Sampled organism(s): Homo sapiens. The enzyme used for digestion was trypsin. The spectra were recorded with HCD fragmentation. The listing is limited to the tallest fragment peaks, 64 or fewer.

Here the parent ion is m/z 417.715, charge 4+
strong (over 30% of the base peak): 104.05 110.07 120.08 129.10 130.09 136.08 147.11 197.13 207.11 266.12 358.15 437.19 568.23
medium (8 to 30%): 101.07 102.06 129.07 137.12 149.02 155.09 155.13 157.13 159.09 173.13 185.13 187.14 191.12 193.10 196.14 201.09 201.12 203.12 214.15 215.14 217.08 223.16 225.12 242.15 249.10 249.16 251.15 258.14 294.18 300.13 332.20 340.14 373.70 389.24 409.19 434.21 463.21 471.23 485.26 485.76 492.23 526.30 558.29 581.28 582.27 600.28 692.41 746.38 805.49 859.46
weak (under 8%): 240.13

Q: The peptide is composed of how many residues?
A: 14 residues.

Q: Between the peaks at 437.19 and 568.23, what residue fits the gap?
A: Taking the difference yields 131.04, in agreement with methionine (M), residue mass 131.04.

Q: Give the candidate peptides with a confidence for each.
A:
1. HQGNMLQIGYHLEK (confidence 99%)

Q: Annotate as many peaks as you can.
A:
| m/z | ion |
|---|---|
| 147.11 | y1 |
| 389.24 | y3 |
| 526.30 | y4 |
| 746.38 | y6 |
| 373.70 | y6^2+ |
| 859.46 | y7 |
| 266.12 | b2 |
| 437.19 | b4 |
| 568.23 | b5 |
| 129.10 | y1-H2O |
| 130.09 | y1-NH3 |
| 258.14 | y2-H2O |
| 485.26 | y8-H2O^2+ |
| 485.76 | y8-NH3^2+ |
| 249.10 | b2-NH3 |
| 409.19 | a4 |
| 214.15 | internal-LQ-CO |
| 223.16 | internal-HL-CO |
| 242.15 | internal-LQ |
| 251.15 | internal-HL |
| 300.13 | internal-QGN |
| 358.15 | internal-GYH |
| 471.23 | internal-IGYH |
| 101.07 | immonium Q |
| 102.06 | immonium E |
| 104.05 | immonium M |
| 110.07 | immonium H |
| 136.08 | immonium Y |